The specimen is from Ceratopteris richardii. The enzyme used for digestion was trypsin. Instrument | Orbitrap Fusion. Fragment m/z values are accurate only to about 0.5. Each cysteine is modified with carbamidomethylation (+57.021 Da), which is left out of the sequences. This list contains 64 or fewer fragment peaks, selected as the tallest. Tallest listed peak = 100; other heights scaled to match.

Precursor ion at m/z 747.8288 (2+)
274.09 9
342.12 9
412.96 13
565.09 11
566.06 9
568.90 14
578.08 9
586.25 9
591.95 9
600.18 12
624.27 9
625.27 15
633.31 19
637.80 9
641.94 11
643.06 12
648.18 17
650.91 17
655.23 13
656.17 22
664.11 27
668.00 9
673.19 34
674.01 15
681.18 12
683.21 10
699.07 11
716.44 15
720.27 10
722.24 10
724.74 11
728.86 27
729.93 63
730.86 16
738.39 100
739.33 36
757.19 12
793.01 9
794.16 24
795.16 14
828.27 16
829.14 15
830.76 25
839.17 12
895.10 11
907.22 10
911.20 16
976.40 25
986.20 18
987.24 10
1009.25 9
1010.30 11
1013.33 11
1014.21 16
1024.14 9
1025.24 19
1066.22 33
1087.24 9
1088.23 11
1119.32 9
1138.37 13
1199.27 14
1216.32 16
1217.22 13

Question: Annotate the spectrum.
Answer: 656.17 b6, 673.19 b13(2+), 757.19 b7, 828.27 b8, 839.17 y8, 986.20 b10, 987.24 b10 13C, 1024.14 y10, 1087.24 b11, 1216.32 b12, 1217.22 b12 13C

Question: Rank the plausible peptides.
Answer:
#1 GHYLNATAGTTEEM (99%)

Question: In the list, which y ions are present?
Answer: y8 and y10.

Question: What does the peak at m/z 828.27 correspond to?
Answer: m/z 828.27, ion b8, the first 8 residues (GHYLNATA), charge 1+.

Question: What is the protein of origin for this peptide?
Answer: Ribulose bisphosphate carboxylase large chain (rbcL, A0A097A054), residues 237 to 250 (not unique: other genes encoding it, 1).

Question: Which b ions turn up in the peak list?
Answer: b6, b7, b8, b10, b11, b12 and b13.